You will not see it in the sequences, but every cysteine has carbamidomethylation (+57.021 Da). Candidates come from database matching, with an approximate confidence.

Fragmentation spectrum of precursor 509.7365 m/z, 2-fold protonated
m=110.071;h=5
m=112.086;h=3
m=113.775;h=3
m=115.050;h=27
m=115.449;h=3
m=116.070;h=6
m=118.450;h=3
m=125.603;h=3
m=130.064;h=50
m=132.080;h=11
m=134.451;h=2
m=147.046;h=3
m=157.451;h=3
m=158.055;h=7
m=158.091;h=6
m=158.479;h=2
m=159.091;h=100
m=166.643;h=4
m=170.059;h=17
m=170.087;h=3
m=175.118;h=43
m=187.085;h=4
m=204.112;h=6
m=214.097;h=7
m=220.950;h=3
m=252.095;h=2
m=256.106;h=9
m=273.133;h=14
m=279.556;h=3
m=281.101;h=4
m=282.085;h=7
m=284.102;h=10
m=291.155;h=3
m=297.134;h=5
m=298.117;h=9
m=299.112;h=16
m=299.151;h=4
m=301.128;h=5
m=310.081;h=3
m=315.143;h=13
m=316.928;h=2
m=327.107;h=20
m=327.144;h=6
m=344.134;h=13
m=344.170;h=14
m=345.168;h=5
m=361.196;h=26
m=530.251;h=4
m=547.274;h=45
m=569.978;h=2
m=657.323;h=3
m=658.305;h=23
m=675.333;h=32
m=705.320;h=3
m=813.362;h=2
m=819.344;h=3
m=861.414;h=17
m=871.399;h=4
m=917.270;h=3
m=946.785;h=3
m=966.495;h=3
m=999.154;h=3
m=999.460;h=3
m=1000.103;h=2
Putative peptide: [Carbamyl]-NWQWWR
ID confidence: 0.99
Modifications: carbamylation on the N-terminus
Share of listed intensity explained: 55%
Neutral mass: 1017.458 Da
Interpreted peaks:
159.091 W immonium
547.274 y3
175.118 y1
675.333 y4
361.196 y2
658.305 y4-NH3
327.107 b2-NH3
861.414 y5
344.170 y2-NH3
315.143 internal WQ
344.134 b2
158.055 b1
158.091 y1-NH3
530.251 y3-NH3
112.086 R-NH3 immonium
657.323 y4-H2O

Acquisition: The sample analysed here came from Homo sapiens. Experimental condition: clinical group: histologically normal; time: adult; material: platelets; extract: basic reversed-phase peptide fractionation; method: basic reversed-phase fractionation, LTQ Orbitrap Velos; fraction: 14. Digested with trypsin. Fragmentation mode: HCD.